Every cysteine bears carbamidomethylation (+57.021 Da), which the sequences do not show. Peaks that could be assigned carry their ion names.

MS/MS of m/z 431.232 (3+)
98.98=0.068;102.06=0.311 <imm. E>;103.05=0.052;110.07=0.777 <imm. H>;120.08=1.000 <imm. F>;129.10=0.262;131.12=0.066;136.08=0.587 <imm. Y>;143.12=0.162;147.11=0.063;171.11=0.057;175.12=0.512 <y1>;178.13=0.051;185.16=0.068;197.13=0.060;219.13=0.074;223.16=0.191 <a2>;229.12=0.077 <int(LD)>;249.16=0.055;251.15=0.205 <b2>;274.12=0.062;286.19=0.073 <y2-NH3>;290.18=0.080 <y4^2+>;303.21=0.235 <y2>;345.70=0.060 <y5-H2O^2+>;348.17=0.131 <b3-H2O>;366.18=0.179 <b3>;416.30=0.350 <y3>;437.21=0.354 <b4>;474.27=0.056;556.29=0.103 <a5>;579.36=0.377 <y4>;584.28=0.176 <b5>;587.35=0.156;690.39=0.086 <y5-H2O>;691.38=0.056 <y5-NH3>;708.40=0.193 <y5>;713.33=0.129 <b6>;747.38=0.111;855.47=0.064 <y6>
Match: HLDAFEYLKR
Confidence: confident, 99%
Modified residues: none; Monoisotopic mass: 1290.6721 Da; Bonds covered: 8 of 9; Protein: Adenosine deaminase (add, A0ABY6IAL5); Location: 195-204; Neutral mass: 1290.674 Da; Residues whose order the peaks leave open: H1-L2

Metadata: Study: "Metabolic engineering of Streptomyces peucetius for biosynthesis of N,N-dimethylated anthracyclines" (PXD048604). The sample originates from Streptomyces peucetius subsp. caesius. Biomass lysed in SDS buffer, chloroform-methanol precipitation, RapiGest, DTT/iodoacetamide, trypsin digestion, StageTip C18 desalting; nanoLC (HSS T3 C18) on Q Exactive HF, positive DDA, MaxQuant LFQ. The digest was prepared with trypsin. The measurements used Q Exactive HF as the mass spectrometer and HCD for fragmentation.